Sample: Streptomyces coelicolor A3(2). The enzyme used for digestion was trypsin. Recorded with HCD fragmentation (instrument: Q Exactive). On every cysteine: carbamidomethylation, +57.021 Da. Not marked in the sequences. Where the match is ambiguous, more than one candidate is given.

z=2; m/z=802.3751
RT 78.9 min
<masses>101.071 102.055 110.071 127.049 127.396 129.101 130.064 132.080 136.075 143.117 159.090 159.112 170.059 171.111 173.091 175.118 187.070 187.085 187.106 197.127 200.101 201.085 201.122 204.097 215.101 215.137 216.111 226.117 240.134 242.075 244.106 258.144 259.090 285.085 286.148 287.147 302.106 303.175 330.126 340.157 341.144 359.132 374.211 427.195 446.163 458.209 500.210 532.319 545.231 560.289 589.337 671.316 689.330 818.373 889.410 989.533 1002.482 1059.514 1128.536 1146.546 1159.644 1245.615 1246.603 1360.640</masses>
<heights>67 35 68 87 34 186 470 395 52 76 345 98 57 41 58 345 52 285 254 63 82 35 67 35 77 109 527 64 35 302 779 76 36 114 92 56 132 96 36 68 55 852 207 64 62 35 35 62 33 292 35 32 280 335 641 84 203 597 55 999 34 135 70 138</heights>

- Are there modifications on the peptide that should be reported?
  No modifications to list.

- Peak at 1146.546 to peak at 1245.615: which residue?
  The spacing comes out at 99.069. That corresponds to valine (V), residue mass 99.068.

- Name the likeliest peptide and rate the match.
  GWDVSGLAEEWAQR (confidence 0.99)

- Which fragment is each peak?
  y1 +R 175.118 | y2 +Q 303.175 | y3 +A 374.211 | y4 +W 560.289 | y5 +E 689.330 | y6 +E 818.373 | y7 +A 889.410 | y9 +GL 1059.514 | y10 +S 1146.546 | y11 +V 1245.615 | y12 +D 1360.640 | b2 +GW 244.106 | b3 +D 359.132 | b5 +VS 545.231 | y2-NH3 286.148 | y5-H2O 671.316 | y10-H2O 1128.536 | a2 216.111 | int. GL-CO 143.117 | int. VS-CO 159.112 | int. GL 171.111 | int. AE-CO 173.091 | int. VS 187.106 | int. AQ 200.101 | int. AE 201.085 | int. DV 215.101 | int. SGL-H2O 240.134 | int. SGL 258.144 | int. EE 259.090 | int. AEE 330.126 | imm Q 101.071 | imm E 102.055 | imm W 159.090